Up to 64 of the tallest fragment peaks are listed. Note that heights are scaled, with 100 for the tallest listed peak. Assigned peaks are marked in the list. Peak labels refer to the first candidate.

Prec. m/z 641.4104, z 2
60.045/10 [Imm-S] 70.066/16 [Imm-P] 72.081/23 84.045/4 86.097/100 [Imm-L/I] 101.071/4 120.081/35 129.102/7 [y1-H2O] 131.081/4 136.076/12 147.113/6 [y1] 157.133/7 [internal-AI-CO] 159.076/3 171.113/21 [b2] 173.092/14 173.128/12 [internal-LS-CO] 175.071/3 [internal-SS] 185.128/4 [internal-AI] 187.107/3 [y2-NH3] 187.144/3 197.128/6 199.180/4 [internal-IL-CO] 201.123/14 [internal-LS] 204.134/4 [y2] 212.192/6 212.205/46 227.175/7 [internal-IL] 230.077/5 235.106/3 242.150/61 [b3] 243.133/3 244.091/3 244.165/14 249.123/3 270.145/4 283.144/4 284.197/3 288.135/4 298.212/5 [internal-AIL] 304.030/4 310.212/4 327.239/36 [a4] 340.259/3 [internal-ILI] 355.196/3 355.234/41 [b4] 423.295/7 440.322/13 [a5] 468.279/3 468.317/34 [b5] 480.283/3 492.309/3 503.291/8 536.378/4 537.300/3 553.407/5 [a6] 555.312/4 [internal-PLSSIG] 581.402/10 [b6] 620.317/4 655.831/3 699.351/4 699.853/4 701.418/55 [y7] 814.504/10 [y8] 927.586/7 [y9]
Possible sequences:
1) LGAILIPLSSIGK - 99%
Chemical formula: C60H108N14O16
Theoretical neutral mass: 1280.8068 Da
Precursor mass error: -0.4 ppm
Share of listed intensity explained: 66%
Bond coverage: 7 of 12

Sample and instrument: Sample source (organism): Cryptococcus neoformans VNI. Experimental condition: strain: clinical isolate 2807 (VNI); material: cytoplasmic protein extract of yeast cells; medium: minimal medium. For digestion, trypsin was used. Instrument = Q Exactive HF.